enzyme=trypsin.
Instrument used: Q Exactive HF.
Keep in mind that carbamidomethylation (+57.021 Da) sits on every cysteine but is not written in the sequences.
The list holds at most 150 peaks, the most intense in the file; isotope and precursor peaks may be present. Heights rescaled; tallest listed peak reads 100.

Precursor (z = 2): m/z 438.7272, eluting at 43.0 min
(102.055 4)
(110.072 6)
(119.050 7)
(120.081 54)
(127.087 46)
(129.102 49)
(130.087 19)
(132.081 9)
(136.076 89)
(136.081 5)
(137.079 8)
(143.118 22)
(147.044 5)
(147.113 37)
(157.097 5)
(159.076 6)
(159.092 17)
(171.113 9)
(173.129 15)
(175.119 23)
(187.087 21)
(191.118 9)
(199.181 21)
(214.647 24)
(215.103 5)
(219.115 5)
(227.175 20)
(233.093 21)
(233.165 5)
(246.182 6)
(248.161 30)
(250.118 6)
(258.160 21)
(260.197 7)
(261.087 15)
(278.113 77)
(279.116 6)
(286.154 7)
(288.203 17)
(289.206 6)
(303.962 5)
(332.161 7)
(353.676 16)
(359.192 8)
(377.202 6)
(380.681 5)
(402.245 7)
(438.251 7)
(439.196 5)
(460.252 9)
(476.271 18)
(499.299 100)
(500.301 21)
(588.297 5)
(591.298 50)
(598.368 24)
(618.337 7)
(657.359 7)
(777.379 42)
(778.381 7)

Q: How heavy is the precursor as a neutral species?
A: 875.440 Da, found by subtracting 1.00728 from the m/z and multiplying the difference by 2.

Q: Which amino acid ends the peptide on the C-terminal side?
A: Lysine [K].

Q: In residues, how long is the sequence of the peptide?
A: Its length is 7 residues.

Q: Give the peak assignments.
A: 102.06 = imm(E), 129.10 = y1-H2O+, 130.09 = y1-NH3+, 147.11 = y1+, 159.09 = imm(W), 248.16 = y2+, 258.16 = a2+, 286.15 = b2+, 359.19 = y3-H2O+, 377.20 = y3+, 380.68 = y6-NH3++, 476.27 = y4+, 591.30 = y5+, 777.38 = y6+, 778.38 = y6+ isotope

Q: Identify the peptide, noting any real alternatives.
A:
1. VWDVETK, 99%